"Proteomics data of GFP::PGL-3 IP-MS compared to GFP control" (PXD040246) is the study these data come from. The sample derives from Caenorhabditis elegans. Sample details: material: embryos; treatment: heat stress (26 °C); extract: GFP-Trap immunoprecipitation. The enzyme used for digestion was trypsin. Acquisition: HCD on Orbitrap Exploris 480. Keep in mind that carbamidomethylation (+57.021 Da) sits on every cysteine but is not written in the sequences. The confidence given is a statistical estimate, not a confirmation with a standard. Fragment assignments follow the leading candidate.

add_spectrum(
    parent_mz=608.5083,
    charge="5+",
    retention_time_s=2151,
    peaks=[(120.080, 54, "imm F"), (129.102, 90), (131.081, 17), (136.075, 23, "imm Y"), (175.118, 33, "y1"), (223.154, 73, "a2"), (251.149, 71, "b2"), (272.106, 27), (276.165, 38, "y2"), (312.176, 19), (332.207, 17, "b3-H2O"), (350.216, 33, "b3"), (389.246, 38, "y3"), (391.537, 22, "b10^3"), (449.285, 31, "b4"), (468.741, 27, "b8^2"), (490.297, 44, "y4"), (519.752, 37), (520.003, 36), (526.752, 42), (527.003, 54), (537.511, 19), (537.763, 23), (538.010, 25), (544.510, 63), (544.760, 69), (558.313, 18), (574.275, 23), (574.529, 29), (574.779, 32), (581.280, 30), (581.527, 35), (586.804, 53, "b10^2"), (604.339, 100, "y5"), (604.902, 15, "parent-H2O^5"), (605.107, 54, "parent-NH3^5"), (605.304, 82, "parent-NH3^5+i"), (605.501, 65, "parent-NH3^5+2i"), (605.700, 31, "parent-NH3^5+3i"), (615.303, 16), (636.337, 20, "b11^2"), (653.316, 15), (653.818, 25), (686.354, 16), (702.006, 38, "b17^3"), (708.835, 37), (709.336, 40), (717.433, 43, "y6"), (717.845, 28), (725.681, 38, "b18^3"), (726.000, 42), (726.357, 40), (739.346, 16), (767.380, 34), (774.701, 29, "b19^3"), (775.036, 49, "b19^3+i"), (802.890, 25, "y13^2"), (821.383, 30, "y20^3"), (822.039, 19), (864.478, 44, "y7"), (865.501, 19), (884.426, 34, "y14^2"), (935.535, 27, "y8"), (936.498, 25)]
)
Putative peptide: HIVVKDEDVHVYKDCEHAFINTLTR (confident)
Matched intensity: 55%
Organism: Caenorhabditis elegans
Precursor neutral mass: 3037.505 Da